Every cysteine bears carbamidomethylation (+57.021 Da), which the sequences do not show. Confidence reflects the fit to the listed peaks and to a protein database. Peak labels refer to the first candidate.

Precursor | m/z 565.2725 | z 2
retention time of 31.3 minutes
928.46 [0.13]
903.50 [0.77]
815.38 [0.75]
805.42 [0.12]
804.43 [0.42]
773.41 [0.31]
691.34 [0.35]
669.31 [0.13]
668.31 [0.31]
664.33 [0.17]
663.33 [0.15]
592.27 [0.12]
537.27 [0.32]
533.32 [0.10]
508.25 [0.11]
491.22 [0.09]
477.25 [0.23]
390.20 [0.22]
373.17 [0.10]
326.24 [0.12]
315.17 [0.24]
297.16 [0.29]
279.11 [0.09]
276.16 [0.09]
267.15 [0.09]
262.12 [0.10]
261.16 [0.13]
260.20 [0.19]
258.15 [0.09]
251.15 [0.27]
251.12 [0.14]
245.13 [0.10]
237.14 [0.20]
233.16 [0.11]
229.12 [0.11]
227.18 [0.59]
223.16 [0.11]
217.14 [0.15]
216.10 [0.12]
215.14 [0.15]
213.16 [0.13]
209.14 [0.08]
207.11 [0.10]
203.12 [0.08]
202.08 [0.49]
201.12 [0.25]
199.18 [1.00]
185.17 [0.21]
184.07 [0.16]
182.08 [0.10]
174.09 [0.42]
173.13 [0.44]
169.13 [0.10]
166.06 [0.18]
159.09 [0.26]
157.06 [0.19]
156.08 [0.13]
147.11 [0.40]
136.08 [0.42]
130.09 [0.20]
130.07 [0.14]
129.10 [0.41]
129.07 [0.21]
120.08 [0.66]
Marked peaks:
- imm(F), 120.08
- y1-H2O, 129.10
- y1-NH3, 130.09
- y1, 147.11
- a2, 174.09
- b2-H2O, 184.07
- b2, 202.08
- y2-H2O, 258.15
- b3-H2O, 297.16
- b3, 315.17
- y3-NH3, 373.17
- y3, 390.20
- y8++, 508.25
- y4, 537.27
- y5, 668.31
- y6, 815.38
- y7, 928.46
Shortlist:
* NSIFMFNEK, probability 99%
Modifications: none
Theoretical neutral mass: 1128.5274 Da
Error: +2.7 ppm
Bonds covered: 7 of 8
Neutral mass: 1128.530 Da

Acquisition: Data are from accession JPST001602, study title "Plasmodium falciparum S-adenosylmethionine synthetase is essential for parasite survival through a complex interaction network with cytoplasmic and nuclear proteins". Sample details: organism: Plasmodium falciparum; strain: NF54; extract: streptavidin pull-down of biotinylated proteins; method: nanoLC-MS/MS Orbitrap Exploris 480 DDA positive mode. Proteins were subjected to digestion with trypsin. Peptide fragmentation: HCD.